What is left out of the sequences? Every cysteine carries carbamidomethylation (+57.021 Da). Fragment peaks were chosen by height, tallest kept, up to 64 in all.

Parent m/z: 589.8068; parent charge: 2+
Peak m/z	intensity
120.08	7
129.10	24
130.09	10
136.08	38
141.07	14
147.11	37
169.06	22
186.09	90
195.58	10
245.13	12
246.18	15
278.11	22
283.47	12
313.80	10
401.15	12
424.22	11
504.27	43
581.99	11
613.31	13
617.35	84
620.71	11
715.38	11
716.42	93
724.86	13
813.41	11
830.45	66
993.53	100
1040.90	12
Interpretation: ANYNVLEEVK
Est. probability: 99%
Mods: none | Elemental formula: C52H83N13O18 | Monoisotopic mass: 1177.5979 Da | Precursor error: +1.0 ppm | Intensity explained: 79% | Neutral mass: 1177.599 Da | Residues the ladder does not order: A1-N2
Labelled peaks: 129.10: y1-H2O; 130.09: y1-NH3; 136.08: Imm-Y; 147.11: y1; 169.06: b2-NH3; 186.09: b2; 246.18: y2; 278.11: int(NY); 504.27: y4; 617.35: y5; 716.42: y6; 830.45: y7; 993.53: y8

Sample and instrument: Organisms in this study: Spodoptera frugiperda and Trichoplusia ni. Experimental condition: strain: High Five; material: cells; extract: tryptic peptides, high pH reversed-phase prefractionated; method: MaxQuant Andromeda peak list, HCD FTMS. The digest was prepared with trypsin. Fragments with a clear isotope pattern were recalculated as singly charged ions.